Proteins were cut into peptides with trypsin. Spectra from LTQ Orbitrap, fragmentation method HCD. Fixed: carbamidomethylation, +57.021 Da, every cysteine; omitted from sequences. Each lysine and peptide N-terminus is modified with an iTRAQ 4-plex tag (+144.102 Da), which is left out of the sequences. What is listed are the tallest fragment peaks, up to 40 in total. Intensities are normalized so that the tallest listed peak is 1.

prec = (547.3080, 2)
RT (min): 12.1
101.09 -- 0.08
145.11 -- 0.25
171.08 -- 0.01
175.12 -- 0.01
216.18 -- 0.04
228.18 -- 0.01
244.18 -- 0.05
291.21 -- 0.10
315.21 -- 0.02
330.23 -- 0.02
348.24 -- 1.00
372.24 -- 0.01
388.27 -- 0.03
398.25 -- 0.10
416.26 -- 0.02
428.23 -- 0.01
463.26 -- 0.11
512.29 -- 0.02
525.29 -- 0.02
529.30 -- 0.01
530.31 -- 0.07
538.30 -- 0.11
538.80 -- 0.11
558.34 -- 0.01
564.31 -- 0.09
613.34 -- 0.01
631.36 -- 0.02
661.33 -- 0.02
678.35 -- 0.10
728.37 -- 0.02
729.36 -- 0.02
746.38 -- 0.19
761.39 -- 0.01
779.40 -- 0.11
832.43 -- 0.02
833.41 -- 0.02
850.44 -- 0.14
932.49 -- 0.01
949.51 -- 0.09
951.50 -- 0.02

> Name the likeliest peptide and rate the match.
VATNTDGK (99%)

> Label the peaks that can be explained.
348.24 (y2), 145.11 (intact tag), 746.38 (b6), 850.44 (y7), 779.40 (y6), 463.26 (y3), 538.80 (prec-NH3²⁺), 538.30 (prec-H2O²⁺), 398.25 (b3-H2O), 678.35 (y5), 291.21 (y1), 564.31 (y4), 530.31 (b4), 244.18 (b1), 216.18 (a1), 388.27 (a3), 728.37 (b6-H2O), 315.21 (b2), 512.29 (b4-H2O), 832.43 (y7-H2O), 661.33 (y5-NH3), 330.23 (y2-H2O), 416.26 (b3), 631.36 (b5), 729.36 (b6-NH3), 833.41 (y7-NH3), 761.39 (y6-H2O), 613.34 (b5-H2O)

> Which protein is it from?
Fibrinogen beta chain (FGB, P02675), residues 306 to 313.

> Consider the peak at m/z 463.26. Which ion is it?
m/z 463.26 is labelled y3, which refers to the last 3 residues (DGK), charge 1+.